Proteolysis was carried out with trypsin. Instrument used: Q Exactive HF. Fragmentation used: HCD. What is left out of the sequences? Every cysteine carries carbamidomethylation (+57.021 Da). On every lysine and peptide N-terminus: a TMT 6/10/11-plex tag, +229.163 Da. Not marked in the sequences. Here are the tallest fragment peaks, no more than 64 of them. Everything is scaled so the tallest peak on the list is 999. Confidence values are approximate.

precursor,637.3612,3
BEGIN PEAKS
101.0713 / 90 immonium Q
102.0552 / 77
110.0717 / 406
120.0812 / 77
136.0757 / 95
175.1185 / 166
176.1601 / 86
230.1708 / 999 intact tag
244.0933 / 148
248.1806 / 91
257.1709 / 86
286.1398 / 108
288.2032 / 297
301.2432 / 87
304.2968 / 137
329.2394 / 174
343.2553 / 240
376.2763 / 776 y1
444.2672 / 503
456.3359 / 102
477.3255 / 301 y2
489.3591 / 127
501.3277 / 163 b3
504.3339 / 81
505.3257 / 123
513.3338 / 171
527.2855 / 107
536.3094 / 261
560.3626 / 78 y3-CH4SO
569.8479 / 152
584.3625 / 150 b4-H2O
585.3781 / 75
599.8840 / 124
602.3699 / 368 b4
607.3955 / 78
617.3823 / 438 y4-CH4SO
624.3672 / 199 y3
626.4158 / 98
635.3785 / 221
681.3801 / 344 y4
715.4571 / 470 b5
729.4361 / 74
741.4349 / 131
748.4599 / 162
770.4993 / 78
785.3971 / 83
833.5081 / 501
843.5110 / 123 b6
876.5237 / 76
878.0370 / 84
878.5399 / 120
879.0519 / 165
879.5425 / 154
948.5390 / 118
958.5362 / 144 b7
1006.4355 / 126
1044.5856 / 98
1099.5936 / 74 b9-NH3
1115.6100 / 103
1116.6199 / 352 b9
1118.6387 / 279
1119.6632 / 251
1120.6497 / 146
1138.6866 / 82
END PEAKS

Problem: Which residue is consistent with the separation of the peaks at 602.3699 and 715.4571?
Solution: The residue mass of leucine or isoleucine (L/I) is 113.0841, which matches the gap of 113.0872.

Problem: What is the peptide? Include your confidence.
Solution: GTITIQDTGIGM(ox)TK, probability 99%